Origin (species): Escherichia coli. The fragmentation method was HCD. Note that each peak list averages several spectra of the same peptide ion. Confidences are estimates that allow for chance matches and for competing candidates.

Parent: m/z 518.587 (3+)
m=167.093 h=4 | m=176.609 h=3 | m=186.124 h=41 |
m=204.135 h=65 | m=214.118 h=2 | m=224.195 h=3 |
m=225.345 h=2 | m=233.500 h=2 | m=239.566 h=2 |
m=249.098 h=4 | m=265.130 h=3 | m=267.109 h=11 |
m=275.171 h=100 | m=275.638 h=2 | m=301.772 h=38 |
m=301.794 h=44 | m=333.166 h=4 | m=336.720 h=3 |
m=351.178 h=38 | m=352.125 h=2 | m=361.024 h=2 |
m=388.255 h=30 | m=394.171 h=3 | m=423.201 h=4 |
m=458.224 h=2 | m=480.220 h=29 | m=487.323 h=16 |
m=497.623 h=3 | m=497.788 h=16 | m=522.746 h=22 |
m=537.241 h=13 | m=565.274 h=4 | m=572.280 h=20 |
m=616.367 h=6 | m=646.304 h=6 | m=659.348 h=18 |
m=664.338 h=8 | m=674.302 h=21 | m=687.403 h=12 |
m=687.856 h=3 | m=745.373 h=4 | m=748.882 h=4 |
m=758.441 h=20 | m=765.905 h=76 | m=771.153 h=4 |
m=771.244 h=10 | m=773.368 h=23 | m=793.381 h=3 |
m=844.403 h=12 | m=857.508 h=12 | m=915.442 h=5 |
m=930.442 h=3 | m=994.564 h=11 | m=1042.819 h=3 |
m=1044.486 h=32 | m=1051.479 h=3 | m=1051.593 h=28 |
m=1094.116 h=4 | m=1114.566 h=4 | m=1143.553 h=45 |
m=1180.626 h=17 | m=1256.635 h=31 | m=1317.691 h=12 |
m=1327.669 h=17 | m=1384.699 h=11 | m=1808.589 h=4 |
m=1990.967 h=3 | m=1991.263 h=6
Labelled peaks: {"y2": 204.135, "y3": 275.171, "y4": 388.255, "y5": 487.323, "y6": 616.367, "y7": 687.403, "y8": 758.441, "y9": 857.508, "b4": 423.201, "b5": 480.220, "y2-18": 186.124}
Proposed sequence: GVHEGH(ph)VAAEVIAGK (prob. 99%)
Molecular formula: C64H105N20O23P
Protein match: Dihydrolipoyl dehydrogenase (lpdA, P0A9P0)
Location: 324-338
Organism: Escherichia coli
Order not shown by the fragments: G1-E4, G14-K15